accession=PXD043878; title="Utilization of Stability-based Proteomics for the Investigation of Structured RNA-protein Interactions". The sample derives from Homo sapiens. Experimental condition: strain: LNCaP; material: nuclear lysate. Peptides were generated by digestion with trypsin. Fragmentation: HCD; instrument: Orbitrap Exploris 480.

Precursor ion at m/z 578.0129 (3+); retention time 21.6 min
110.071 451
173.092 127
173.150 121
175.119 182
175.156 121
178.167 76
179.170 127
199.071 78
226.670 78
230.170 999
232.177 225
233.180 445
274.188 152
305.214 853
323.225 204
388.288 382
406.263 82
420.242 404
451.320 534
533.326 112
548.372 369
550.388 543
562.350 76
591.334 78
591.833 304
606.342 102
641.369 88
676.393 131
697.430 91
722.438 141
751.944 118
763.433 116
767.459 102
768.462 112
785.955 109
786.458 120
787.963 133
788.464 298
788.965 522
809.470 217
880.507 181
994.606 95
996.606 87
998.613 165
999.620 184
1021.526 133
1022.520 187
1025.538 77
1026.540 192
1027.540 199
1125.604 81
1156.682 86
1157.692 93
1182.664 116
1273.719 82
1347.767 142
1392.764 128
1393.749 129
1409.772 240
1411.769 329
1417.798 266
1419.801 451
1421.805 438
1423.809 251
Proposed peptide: (tmtpro)-DK(tmtpro)ASGDVK(tmtpro) (confidence 99%)
Modified residues: a TMTpro tag on the N-terminus, a TMTpro tag on K2 and a TMTpro tag on K8
Chemical formula: C57[13C]21H133N13[15N]6O23
Bonds covered: 6 of 7
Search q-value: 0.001
Protein: Treacle protein (TCOF1, Q13428)
Residues: 1393-1400
Protein's organism: Homo sapiens
Order taken from the database: G5-D6
Assigned peaks: 451.320: y1+; 550.388: y2+; 722.438: y4+; 809.470: y5+; 880.507: y6+; 420.242: b1+; 1182.664: b6+; 591.833: b6++; 641.369: b7++; 305.214: intact tag